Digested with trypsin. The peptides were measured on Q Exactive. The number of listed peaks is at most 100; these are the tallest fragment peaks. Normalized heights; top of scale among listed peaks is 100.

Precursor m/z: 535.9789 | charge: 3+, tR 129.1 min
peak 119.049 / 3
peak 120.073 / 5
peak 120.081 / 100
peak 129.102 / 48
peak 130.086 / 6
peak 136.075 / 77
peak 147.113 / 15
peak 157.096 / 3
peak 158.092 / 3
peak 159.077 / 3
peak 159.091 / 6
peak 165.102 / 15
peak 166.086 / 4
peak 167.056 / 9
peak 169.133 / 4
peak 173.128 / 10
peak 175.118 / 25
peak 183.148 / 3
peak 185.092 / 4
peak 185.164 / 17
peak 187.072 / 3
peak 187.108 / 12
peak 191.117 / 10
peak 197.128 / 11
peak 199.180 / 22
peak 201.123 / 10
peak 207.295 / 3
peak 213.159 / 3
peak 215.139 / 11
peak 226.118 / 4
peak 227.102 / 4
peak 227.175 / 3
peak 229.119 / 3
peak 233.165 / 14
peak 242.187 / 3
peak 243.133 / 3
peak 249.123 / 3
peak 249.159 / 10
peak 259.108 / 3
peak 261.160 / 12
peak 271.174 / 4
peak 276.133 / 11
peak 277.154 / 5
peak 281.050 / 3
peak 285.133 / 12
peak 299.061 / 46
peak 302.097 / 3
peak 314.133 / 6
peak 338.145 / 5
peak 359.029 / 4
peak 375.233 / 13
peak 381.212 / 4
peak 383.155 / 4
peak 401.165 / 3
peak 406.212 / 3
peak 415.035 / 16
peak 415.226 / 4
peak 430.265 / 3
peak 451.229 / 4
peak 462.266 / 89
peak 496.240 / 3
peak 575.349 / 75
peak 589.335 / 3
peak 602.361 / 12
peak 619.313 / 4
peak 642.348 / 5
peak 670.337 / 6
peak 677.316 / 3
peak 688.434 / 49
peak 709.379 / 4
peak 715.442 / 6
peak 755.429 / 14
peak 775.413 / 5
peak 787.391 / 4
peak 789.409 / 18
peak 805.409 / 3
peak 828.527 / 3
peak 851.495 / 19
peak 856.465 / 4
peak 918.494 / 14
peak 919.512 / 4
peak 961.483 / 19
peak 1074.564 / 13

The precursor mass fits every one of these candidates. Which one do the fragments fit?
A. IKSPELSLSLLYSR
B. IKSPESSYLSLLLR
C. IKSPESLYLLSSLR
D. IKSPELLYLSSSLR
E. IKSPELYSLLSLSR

(C)
The matched b and y ions number 4 for A, 3 for B, 10 for C, 4 for D and 7 for E.

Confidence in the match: very strong
Interpreted peaks:
136.075: imm(Y)
158.092: y1-NH3
175.118: y1
242.187: b2
271.174: y2-NH3
314.133: int SPE
375.233: y3
401.165: int SPES
462.266: y4
575.349: y5
642.348: b6
688.434: y6
755.429: b7
851.495: y7
918.494: b8